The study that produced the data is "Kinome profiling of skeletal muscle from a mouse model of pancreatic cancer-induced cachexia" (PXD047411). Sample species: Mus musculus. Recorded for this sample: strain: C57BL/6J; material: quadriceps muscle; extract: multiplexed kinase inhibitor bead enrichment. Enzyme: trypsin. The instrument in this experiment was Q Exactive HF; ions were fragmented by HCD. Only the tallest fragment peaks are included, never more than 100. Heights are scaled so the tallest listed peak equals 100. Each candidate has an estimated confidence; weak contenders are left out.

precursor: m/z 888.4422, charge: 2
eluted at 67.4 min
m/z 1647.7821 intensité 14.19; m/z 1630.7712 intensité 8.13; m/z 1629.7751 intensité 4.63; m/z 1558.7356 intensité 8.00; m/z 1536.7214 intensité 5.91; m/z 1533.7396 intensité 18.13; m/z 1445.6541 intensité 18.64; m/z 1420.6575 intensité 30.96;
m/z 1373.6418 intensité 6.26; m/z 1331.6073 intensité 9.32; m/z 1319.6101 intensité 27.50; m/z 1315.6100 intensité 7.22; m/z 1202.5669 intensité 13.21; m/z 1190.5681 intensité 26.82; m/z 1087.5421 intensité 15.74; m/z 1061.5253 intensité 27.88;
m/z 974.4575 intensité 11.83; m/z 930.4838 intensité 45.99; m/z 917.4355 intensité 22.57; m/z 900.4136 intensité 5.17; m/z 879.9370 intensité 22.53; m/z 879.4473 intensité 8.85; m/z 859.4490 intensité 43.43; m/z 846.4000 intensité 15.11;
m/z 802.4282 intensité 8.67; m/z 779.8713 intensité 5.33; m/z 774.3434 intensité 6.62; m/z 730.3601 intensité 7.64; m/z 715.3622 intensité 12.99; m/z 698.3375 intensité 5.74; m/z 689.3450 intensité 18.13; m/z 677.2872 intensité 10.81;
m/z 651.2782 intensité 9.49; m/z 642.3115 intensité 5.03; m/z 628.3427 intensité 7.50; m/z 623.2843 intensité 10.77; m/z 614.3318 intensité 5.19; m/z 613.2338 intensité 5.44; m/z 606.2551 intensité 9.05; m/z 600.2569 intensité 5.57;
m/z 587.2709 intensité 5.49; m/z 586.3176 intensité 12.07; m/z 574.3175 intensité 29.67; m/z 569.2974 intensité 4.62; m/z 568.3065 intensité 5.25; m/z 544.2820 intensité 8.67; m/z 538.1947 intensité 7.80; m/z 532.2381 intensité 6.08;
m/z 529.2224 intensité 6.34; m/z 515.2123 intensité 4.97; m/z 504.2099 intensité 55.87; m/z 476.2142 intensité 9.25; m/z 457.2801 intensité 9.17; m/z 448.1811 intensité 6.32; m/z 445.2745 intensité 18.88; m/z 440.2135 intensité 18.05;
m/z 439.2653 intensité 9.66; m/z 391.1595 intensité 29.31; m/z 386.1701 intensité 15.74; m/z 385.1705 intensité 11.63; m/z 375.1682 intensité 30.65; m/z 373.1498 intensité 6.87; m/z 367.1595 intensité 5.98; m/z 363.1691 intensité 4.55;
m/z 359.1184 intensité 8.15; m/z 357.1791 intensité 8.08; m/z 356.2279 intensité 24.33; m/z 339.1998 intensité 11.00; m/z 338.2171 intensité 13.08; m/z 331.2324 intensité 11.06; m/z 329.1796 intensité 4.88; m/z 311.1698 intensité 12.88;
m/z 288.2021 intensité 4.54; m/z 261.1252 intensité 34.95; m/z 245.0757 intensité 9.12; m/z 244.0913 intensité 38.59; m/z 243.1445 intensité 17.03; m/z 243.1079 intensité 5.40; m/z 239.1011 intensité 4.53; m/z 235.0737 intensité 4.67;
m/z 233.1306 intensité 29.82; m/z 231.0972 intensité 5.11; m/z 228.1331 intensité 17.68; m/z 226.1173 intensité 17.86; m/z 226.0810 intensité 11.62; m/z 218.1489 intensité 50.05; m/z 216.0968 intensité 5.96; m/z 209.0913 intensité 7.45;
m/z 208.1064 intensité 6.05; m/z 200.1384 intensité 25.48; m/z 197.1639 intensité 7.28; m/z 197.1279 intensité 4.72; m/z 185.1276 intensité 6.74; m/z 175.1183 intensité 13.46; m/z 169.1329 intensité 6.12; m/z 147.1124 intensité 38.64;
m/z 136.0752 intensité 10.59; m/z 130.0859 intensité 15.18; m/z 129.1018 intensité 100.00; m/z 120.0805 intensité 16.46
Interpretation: KNLTEEMAGLDENIAK [very strong, 99%]
Precursor error: -4.1 ppm
Matched intensity: 66%
Bond coverage: 15 of 15
Neutral mass: 1774.870 Da
Termini: one end was not made by the enzyme
Ions assigned:
129.1018	y1-H2O
130.0859	y1-NH3
147.1124	y1
185.1276	int(IA)
200.1384	y2-H2O
216.0968	int(EN-CO)
218.1489	y2
226.0810	int(EN-H2O)
226.1173	b2-NH3
228.1331	int(NL)
231.0972	int(TE)
243.1445	b2
244.0913	int(EN)
245.0757	int(DE)
311.1698	int(NLT-H2O)
329.1796	int(NLT)
331.2324	y3
338.2171	b3-H2O
339.1998	b3-NH3
356.2279	b3
359.1184	int(DEN)
439.2653	b4-H2O
445.2745	y4
457.2801	b4
568.3065	b5-H2O
574.3175	y5
586.3176	b5
587.2709	y11-NH3++
689.3450	y6
698.3375	b6-NH3
715.3622	b6
779.8713	b14++
802.4282	y7
846.4000	b7
859.4490	y8
879.9370	precursor-NH3++
900.4136	b8-NH3
917.4355	b8
930.4838	y9
974.4575	b9
1061.5253	y10
1087.5421	b10
1190.5681	y11
1202.5669	b11
1319.6101	y12
1331.6073	b12
1420.6575	y13
1445.6541	b13
1533.7396	y14
1558.7356	b14
1629.7751	b15
1630.7712	y15-NH3
1647.7821	y15